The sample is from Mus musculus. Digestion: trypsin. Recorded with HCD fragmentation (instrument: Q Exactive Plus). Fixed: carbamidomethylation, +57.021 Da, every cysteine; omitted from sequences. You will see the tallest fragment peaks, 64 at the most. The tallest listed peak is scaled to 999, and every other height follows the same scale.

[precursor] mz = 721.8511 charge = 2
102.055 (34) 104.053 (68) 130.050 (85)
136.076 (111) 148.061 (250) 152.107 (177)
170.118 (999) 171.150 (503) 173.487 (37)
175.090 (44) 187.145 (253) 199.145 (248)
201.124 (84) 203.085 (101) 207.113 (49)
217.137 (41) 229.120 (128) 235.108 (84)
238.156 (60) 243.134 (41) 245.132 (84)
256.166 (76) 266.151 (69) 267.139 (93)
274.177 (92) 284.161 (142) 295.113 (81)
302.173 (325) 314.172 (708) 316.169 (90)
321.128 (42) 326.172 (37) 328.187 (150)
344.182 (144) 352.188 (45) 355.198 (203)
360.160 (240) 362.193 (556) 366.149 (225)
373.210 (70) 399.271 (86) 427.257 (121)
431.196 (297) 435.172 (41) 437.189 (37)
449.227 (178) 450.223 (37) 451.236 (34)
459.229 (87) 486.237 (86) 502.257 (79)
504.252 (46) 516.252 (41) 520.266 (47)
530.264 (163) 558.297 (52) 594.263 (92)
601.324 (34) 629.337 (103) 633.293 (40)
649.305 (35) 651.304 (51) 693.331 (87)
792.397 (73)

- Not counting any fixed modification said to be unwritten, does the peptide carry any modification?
  Yes: hydroxyisobutyrylation on K11.

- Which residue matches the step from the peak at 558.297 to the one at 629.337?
  The peaks are 71.040 apart, matching alanine (A) with residue mass 71.037.

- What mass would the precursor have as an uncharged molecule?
  1441.688 Da, which is the difference m/z − 1.00728 multiplied by 2.

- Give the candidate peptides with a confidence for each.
  1. VVDLMAYMASK[hydroxyisobutyryl]E: 90%

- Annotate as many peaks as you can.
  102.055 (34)[imm. E] 104.053 (68)[imm. M] 130.050 (85)[y1-H2O]
136.076 (111)[imm. Y] 148.061 (250)[y1] 152.107 (177)[unknown]
170.118 (999)[unknown] 171.150 (503)[a2] 173.487 (37)[unknown]
175.090 (44)[unknown] 187.145 (253)[unknown] 199.145 (248)[b2]
201.124 (84)[unknown] 203.085 (101)[unknown] 207.113 (49)[unknown]
217.137 (41)[unknown] 229.120 (128)[unknown] 235.108 (84)[unknown]
238.156 (60)[unknown] 243.134 (41)[unknown] 245.132 (84)[unknown]
256.166 (76)[unknown] 266.151 (69)[unknown] 267.139 (93)[unknown]
274.177 (92)[unknown] 284.161 (142)[unknown] 295.113 (81)[unknown]
302.173 (325)[unknown] 314.172 (708)[b3] 316.169 (90)[internal LMA]
321.128 (42)[unknown] 326.172 (37)[unknown] 328.187 (150)[internal VDL]
344.182 (144)[y2-H2O] 352.188 (45)[unknown] 355.198 (203)[internal ASK[hydroxyisobutyryl]-H2O]
360.160 (240)[internal DLM] 362.193 (556)[y2] 366.149 (225)[internal MAY]
373.210 (70)[internal ASK[hydroxyisobutyryl]] 399.271 (86)[unknown] 427.257 (121)[b4]
431.196 (297)[internal DLMA] 435.172 (41)[unknown] 437.189 (37)[internal AYMA]
449.227 (178)[y3] 450.223 (37)[unknown] 451.236 (34)[unknown]
459.229 (87)[internal VDLM] 486.237 (86)[unknown] 502.257 (79)[y4-H2O]
504.252 (46)[internal MASK[hydroxyisobutyryl]] 516.252 (41)[unknown] 520.266 (47)[y4]
530.264 (163)[unknown] 558.297 (52)[b5] 594.263 (92)[unknown]
601.324 (34)[unknown] 629.337 (103)[b6] 633.293 (40)[y5-H2O]
649.305 (35)[unknown] 651.304 (51)[y5] 693.331 (87)[unknown]
792.397 (73)[b7]

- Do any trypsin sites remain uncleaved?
  Missed sites: 0.

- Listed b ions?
  b2, b3, b4, b5, b6 and b7.

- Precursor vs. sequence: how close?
  m/z calculated: 721.8489. Resulting error: +3.0 ppm.

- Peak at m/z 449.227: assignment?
  Peak at m/z 449.227, assigned y3: the last 3 residues (SKE), charge 1+.